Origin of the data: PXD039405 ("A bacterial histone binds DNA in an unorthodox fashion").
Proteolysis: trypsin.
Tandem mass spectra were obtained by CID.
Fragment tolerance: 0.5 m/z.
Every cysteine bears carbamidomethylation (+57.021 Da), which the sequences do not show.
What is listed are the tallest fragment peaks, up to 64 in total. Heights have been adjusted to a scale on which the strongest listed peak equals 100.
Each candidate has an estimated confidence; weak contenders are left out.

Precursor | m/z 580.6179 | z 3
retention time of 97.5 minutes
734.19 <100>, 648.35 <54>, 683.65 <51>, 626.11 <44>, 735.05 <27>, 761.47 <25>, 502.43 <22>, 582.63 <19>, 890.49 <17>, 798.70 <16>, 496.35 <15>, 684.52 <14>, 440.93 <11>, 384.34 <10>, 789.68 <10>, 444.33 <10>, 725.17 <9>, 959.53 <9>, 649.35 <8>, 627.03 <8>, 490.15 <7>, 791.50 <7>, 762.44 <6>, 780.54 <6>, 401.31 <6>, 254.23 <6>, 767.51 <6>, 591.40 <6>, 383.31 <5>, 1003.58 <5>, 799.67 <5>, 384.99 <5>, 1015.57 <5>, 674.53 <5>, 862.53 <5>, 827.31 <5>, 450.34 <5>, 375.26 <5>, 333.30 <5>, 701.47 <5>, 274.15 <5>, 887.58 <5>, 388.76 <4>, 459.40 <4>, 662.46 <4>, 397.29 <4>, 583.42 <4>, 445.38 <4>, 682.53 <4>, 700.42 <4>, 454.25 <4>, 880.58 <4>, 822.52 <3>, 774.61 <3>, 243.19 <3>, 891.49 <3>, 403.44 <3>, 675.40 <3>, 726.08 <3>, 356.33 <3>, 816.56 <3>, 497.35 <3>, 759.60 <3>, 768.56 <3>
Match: SGETDSPWLGHAVLDR (99%)
Precursor mass error: +2.5 ppm
Share of listed intensity explained: 46%
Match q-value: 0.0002
Protein: Putative lipoprotein (Bd0296, Q6MR05)
Position in protein: 575-590
Protein's organism: Bdellovibrio bacteriovorus
Observed mass: 1738.832 Da
Residues the ladder does not order: S1-G2, P7-W8, G10-A12, V13-R16
Labelled peaks: 734.19 -> y13++, 683.65 -> y12++, 626.11 -> y11++, 502.43 -> y4, 582.63 -> y10++, 798.70 -> y14++, 440.93 -> y8++, 384.34 -> y7++, 789.68 -> y14-H2O++, 490.15 -> b5, 767.51 -> y7, 375.26 -> b4, 274.15 -> b3, 880.58 -> y8, 768.56 -> y7 isotope